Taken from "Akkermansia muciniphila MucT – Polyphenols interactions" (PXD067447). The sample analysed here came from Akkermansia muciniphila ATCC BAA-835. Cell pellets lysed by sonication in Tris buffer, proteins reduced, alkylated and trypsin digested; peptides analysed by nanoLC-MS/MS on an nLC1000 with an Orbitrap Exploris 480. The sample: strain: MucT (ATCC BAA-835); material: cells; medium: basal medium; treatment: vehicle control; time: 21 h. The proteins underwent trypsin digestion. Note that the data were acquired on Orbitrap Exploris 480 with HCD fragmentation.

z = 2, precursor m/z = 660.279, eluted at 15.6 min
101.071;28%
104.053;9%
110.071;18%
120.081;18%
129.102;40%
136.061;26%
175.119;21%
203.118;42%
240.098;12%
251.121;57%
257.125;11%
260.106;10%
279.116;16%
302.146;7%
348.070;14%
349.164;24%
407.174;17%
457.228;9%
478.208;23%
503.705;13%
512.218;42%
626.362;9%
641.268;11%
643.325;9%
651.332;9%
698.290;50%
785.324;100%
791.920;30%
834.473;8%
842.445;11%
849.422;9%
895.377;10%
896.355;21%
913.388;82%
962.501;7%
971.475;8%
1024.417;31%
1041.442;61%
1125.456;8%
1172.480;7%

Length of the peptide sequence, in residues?
The peptide has 10 residues.

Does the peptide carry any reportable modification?
Yes (propionamide on C9).

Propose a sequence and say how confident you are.
FMQQSGYEC(+71.04)R (90%)

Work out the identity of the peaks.
101.071: immonium Q, 104.053: immonium M, 120.081: immonium F, 175.119: y1, 251.121: a2, 257.125: int(QQ), 260.106: int(MQ), 279.116: b2, 349.164: y2, 407.174: b3, 478.208: y3, 512.218: y8-H2O++, 641.268: y4, 698.290: y5, 785.324: y6, 895.377: y7-H2O, 896.355: y7-NH3, 913.388: y7, 1024.417: y8-NH3, 1041.442: y8, 1172.480: y9

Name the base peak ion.
mz=785.324; ion=y6; description=the last 6 residues (SGYECR), charge 1+

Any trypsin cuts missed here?
The peptide contains none.

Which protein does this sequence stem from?
Pyrophosphate--fructose 6-phosphate 1-phosphotransferase (pfp, B2UM45), residues 127 to 136.